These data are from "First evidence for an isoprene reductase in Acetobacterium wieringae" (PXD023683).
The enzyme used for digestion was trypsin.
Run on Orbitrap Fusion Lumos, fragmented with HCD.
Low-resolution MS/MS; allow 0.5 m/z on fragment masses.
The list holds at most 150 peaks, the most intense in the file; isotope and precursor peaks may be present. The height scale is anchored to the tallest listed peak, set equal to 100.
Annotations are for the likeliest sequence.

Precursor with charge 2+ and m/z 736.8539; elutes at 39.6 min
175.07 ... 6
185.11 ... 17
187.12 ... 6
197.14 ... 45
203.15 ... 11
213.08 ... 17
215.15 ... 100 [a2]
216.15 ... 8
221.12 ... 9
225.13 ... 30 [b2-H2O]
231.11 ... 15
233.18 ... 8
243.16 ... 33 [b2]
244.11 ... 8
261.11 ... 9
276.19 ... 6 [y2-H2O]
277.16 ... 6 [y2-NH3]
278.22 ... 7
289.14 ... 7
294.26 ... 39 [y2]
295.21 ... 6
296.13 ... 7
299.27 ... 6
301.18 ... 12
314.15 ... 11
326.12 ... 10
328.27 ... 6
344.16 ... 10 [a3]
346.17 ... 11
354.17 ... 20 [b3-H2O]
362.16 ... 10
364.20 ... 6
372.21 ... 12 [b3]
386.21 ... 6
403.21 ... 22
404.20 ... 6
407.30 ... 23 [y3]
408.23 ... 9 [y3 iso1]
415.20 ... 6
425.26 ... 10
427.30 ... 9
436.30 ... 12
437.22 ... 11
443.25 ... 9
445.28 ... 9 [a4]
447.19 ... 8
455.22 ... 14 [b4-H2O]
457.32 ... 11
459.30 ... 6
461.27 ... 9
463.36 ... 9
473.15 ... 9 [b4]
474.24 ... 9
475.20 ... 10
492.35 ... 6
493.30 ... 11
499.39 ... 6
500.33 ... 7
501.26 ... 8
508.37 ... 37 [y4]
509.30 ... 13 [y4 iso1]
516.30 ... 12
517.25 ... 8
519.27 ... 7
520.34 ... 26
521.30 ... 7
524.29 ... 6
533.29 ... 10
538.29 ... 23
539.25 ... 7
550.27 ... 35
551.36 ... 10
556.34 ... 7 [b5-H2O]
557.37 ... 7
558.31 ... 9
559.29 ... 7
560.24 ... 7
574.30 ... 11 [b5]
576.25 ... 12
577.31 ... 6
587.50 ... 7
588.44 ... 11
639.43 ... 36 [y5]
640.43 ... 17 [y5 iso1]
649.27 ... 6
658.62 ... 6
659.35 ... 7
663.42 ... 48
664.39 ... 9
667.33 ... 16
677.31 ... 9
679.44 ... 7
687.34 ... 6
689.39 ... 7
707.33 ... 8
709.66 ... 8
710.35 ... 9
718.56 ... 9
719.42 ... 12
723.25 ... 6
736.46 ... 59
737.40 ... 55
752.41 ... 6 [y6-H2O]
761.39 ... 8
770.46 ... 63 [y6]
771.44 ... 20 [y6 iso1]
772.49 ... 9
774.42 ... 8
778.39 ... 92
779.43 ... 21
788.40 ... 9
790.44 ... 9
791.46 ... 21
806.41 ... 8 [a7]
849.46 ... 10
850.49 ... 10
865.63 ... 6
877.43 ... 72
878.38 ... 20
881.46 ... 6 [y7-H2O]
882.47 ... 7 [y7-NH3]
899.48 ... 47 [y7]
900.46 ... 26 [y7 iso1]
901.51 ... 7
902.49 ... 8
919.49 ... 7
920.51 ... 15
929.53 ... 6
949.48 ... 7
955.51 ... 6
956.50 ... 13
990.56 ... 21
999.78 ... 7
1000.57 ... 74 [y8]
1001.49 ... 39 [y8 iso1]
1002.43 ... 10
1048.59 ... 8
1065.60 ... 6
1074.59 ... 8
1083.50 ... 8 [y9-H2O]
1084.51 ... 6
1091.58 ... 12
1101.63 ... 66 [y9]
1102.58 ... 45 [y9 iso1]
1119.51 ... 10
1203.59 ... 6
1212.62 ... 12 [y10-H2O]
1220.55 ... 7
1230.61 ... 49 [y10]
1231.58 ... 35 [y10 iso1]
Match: ELETTEMMTLFK [99%]
Modifications: none
Elemental formula: C64H105N13O22S2
Calculated mass: 1471.6939 Da
Cleavages seen: 9 of 11
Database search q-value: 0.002
Measured neutral mass: 1471.693 Da
Stretches of unproven order: E1-L2, F11-K12